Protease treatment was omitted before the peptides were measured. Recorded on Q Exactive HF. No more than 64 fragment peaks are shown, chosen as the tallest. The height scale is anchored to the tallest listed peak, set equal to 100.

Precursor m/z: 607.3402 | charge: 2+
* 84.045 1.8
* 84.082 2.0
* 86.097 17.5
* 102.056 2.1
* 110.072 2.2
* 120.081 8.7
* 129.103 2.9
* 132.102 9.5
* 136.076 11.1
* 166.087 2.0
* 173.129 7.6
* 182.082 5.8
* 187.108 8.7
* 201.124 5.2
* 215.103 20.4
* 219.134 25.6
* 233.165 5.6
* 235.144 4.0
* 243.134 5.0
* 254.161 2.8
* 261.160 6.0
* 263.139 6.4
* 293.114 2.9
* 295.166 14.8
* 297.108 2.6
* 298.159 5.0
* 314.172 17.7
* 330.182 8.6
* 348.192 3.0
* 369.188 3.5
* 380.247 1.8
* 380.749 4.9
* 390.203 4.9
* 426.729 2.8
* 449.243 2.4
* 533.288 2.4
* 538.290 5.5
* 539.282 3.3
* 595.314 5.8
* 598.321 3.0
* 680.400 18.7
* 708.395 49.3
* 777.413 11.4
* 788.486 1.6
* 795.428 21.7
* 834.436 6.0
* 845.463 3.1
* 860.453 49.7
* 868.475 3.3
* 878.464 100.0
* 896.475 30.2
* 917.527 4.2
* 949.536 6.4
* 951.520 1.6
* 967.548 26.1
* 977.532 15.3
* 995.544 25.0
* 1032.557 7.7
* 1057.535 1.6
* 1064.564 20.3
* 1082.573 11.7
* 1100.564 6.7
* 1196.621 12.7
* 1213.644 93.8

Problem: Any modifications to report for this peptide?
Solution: No modifications to list.

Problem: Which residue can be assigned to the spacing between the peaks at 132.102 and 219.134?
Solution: With a residue mass of 87.032, serine (S) matches the gap of 87.032.

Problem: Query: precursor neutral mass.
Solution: The value is 1212.666 Da, the product of (m/z − 1.00728) and 2.

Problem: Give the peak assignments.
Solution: 132.102 y1; 219.134 y2; 254.161 b2; 538.290 b4; 595.314 b5; 298.159 b5++; 708.395 b6; 795.428 b7; 896.475 b8; 995.544 b9; 1082.573 b10; 201.124 y2-H2O; 777.413 b7-H2O; 878.464 b8-H2O; 977.532 b9-H2O; 1064.564 b10-H2O; 680.400 a6; 868.475 a8; 967.548 a9; 187.108 int. VS; 86.097 imm L/I; 110.072 imm H; 120.081 imm F

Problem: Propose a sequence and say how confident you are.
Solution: RPFHGISTVSL
Conf.: 0.99

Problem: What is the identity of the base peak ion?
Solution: The ion at m/z 878.464 is b8-H2O, corresponding to the first 8 residues (RPFHGIST), charge 1+ after loss of water.

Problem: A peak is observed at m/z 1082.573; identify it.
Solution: mz=1082.573; ion=b10; description=the first 10 residues (RPFHGISTVS), charge 1+

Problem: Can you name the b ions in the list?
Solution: b2, b4, b5, b6, b7, b8, b9 and b10.

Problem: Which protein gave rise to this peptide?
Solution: DENN domain-containing protein 4C (DENND4C, Q5VZ89), residues 1653 to 1663.